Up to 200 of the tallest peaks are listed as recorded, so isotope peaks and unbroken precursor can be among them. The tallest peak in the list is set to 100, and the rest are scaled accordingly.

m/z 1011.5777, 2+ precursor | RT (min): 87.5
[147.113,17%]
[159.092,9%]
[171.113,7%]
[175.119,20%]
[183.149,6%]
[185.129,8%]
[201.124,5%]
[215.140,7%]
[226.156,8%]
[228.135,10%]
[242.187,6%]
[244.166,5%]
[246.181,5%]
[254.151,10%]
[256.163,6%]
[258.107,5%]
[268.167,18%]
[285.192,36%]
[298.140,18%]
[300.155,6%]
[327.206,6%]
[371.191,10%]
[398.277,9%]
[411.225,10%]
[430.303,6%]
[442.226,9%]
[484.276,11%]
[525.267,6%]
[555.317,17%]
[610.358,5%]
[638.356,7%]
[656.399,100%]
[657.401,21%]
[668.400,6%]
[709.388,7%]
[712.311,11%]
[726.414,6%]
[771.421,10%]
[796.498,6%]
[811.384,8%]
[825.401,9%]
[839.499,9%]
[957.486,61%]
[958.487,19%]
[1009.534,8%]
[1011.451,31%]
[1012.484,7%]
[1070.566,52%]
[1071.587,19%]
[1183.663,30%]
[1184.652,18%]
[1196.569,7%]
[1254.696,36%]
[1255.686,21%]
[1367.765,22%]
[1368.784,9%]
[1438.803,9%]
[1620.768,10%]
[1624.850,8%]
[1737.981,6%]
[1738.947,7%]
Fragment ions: 147.113 -> y1, 171.113 -> LG internal, 185.129 -> AL internal, 246.181 -> y2, 256.163 -> AAL internal, 258.107 -> DAA internal, 268.167 -> b2-NH3, 285.192 -> b2, 298.140 -> PEA internal, 300.155 -> IDA internal, 371.191 -> IDAA internal, 398.277 -> b3, 411.225 -> PEAL internal, 430.303 -> y4, 638.356 -> b6-NH3, 656.399 -> y6, 657.401 -> y6 iso1, 771.421 -> y7, 839.499 -> b8, 957.486 -> y9, 958.487 -> y9 iso1, 1070.566 -> y10, 1183.663 -> y11, 1254.696 -> y12, 1367.765 -> y13, 1438.803 -> y14, 1624.850 -> y16, 1737.981 -> y17
First choice: LK[Carbamyl]IDAALAILGEDPEALVK
Probability: 0.90
Mods: carbamylation on K2
Formula: C91H156N22O29
Theoretical neutral mass: 2021.1409 Da
Error: -0.0 ppm
Taxon: Dreissena polymorpha
Measured neutral mass: 2021.141 Da
Order not fixed by the main ion series: L1-K2, D4-A5, G11-E12, P14-E15, A16-L17

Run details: Species: Dreissena polymorpha. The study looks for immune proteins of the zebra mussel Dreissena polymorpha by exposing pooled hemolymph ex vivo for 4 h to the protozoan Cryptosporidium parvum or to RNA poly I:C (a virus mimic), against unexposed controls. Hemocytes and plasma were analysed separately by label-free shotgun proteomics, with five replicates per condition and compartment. The proteins underwent trypsin digestion. The instrument used was Q Exactive HF.